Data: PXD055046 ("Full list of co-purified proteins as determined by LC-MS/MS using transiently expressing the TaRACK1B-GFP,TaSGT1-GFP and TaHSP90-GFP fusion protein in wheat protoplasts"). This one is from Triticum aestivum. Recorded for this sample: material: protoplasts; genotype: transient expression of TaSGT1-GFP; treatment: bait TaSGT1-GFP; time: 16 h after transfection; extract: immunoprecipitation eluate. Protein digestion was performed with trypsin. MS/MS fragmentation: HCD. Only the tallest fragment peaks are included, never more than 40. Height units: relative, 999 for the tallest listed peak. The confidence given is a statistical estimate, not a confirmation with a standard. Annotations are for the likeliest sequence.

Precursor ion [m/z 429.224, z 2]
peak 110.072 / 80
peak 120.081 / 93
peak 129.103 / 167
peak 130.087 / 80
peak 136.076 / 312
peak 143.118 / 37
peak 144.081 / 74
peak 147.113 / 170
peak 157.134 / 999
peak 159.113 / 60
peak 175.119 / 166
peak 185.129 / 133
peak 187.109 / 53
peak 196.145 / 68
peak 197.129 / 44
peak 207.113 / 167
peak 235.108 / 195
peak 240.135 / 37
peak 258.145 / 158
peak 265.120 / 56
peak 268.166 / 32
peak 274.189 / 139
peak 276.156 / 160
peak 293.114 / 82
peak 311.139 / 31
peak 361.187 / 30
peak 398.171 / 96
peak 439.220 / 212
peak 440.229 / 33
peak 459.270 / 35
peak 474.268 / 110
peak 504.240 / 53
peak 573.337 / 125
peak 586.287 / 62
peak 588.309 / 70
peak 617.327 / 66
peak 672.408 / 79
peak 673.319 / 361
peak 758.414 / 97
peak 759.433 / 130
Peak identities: 157.13: a2, 673.32: y5, 136.08: immonium Y, 439.22: y3, 235.11: internal SF, 147.11: y1, 207.11: internal SF-CO, 129.10: y1-H2O, 276.16: y2, 258.15: y2-H2O, 185.13: b2, 398.17: internal SFY, 120.08: immonium F, 293.11: internal YE, 130.09: y1-NH3, 586.29: y4, 265.12: internal YE-CO, 311.14: internal FY
Best hit: AISFYEK, 99%
PTMs: none
Monoisotopic mass: 856.4331 Da
Bonds covered: 5 of 6
Measured neutral mass: 856.433 Da
Order not shown by the fragments: A1-I2